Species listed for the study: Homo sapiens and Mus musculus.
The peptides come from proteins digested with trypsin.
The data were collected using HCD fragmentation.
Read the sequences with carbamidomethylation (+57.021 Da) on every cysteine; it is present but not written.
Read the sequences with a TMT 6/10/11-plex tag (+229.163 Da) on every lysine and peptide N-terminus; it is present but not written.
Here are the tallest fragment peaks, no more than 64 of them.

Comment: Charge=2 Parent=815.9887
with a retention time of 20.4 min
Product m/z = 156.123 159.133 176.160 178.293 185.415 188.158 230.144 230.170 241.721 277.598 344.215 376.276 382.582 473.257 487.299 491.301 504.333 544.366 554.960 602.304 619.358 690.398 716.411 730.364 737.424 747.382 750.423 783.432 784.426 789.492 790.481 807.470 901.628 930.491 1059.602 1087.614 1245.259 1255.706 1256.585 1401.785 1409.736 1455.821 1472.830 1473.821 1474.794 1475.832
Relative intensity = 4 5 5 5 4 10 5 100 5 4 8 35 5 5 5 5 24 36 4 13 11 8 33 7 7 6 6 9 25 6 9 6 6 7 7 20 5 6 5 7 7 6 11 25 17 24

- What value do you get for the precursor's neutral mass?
  The m/z less the proton mass (1.00728), all multiplied by 2, is 1629.963 Da.

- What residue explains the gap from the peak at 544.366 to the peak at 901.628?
  A residue mass of 357.258, that of lysine (K) with a TMT 6/10/11-plex tag, matches the observed gap of 357.262.

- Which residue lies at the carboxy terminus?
  That is lysine (K).

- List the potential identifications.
  NEEQKPAK, 0.99

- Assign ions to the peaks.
  y1 376.28; y3 544.37; y4 901.63; b1 344.22; b2 473.26; b3 602.30; b4 730.36; b5 1087.61; b7 1255.71; b7-H2O^2 619.36; precursor-NH3^2 807.47; tag ion 230.17

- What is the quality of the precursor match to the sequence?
  theoretical_mz=815.9902; error=-1.8 ppm.

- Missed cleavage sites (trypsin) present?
  It has none.

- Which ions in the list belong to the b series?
  b1, b2, b3, b4, b5 and b7.

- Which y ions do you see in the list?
  y1, y3 and y4.